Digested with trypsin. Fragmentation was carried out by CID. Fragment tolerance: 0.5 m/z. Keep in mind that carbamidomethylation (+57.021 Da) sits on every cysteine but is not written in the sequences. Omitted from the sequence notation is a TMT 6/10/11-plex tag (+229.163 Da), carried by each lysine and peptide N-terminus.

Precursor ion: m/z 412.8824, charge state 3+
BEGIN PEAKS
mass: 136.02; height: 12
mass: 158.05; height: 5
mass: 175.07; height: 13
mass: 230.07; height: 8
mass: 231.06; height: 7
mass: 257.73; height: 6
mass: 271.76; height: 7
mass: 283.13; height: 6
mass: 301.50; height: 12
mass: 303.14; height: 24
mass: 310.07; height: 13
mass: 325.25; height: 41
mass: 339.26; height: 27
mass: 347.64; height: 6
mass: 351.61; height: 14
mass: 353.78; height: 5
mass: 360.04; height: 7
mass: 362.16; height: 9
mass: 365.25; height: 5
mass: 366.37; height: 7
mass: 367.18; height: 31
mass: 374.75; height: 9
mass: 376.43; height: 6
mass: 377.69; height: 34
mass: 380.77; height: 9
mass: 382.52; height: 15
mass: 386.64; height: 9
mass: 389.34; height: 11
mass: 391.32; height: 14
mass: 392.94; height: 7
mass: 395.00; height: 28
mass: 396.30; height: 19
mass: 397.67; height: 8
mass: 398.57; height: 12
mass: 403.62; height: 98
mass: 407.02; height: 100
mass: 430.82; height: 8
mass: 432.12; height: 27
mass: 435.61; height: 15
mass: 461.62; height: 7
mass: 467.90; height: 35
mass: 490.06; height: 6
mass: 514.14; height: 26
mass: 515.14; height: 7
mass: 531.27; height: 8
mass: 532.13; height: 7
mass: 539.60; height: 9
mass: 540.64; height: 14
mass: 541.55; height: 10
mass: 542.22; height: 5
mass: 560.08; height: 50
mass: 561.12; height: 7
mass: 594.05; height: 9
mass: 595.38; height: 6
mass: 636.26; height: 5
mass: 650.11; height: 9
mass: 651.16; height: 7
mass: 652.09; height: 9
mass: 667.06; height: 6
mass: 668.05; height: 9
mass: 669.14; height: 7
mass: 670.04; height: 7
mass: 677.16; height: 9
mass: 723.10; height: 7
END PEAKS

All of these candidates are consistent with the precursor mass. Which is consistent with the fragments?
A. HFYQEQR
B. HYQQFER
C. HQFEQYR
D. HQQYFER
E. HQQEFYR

HFYQEQR, option A.

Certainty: high
Fragment assignments: {"imm(Y)": 136.02, "y1-NH3": 158.05, "y1": 175.07, "b2^2+": 257.73, "y2": 303.14, "b3^2+ or a1": 339.26, "y5^2+": 362.16, "b1": 367.18, "b4^2+": 403.62, "p-H2O^3+": 407.02, "y3": 432.12, "y6^2+": 435.61, "b5^2+": 467.90, "b2": 514.14, "b2 13C": 515.14, "y4-H2O": 542.22, "y4": 560.08, "y4 13C": 561.12, "b3": 677.16}